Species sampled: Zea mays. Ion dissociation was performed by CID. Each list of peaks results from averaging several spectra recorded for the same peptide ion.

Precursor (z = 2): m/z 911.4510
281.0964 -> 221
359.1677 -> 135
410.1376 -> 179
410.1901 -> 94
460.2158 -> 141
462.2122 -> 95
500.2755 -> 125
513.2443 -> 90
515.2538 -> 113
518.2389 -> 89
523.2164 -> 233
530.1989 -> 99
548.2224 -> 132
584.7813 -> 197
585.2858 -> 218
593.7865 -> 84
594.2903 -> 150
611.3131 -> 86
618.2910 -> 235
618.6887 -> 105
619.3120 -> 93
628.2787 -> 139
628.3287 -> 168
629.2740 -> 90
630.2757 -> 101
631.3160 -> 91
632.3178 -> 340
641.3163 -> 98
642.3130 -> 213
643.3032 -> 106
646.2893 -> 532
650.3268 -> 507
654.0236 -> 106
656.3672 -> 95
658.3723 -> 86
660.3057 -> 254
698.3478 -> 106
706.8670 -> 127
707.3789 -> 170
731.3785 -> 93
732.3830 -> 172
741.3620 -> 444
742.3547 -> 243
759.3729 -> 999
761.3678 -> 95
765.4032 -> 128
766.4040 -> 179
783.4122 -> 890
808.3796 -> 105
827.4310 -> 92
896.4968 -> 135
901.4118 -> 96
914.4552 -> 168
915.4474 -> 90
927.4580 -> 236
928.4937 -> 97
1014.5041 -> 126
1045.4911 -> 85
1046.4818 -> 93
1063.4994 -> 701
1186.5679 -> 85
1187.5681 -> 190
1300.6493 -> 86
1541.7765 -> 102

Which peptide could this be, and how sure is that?
VMQTWLPASTALLEMM
Assignment confidence: almost certain

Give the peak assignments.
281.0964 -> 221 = y2
359.1677 -> 135 = b3
410.1376 -> 179 = y3
410.1901 -> 94 = unassigned
460.2158 -> 141 = b4
462.2122 -> 95 = unassigned
500.2755 -> 125 = unassigned
513.2443 -> 90 = unassigned
515.2538 -> 113 = unassigned
518.2389 -> 89 = unassigned
523.2164 -> 233 = y4
530.1989 -> 99 = unassigned
548.2224 -> 132 = unassigned
584.7813 -> 197 = unassigned
585.2858 -> 218 = unassigned
593.7865 -> 84 = unassigned
594.2903 -> 150 = unassigned
611.3131 -> 86 = unassigned
618.2910 -> 235 = y5-H2O
618.6887 -> 105 = unassigned
619.3120 -> 93 = unassigned
628.2787 -> 139 = b5-H2O
628.3287 -> 168 = unassigned
629.2740 -> 90 = b5-H2O M+1
630.2757 -> 101 = unassigned
631.3160 -> 91 = unassigned
632.3178 -> 340 = unassigned
641.3163 -> 98 = unassigned
642.3130 -> 213 = unassigned
643.3032 -> 106 = unassigned
646.2893 -> 532 = b5
650.3268 -> 507 = unassigned
654.0236 -> 106 = unassigned
656.3672 -> 95 = unassigned
658.3723 -> 86 = unassigned
660.3057 -> 254 = unassigned
698.3478 -> 106 = unassigned
706.8670 -> 127 = unassigned
707.3789 -> 170 = unassigned
731.3785 -> 93 = a6
732.3830 -> 172 = unassigned
741.3620 -> 444 = b6-H2O
742.3547 -> 243 = b6-NH3
759.3729 -> 999 = b6
761.3678 -> 95 = unassigned
765.4032 -> 128 = unassigned
766.4040 -> 179 = unassigned
783.4122 -> 890 = unassigned
808.3796 -> 105 = y7
827.4310 -> 92 = unassigned
896.4968 -> 135 = unassigned
901.4118 -> 96 = unassigned
914.4552 -> 168 = unassigned
915.4474 -> 90 = unassigned
927.4580 -> 236 = b8
928.4937 -> 97 = unassigned
1014.5041 -> 126 = unassigned
1045.4911 -> 85 = y10-H2O
1046.4818 -> 93 = y10-H2O M+1
1063.4994 -> 701 = y10
1186.5679 -> 85 = b11
1187.5681 -> 190 = unassigned
1300.6493 -> 86 = unassigned
1541.7765 -> 102 = b14

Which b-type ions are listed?
b3, b4, b5, b6, b8, b11 and b14.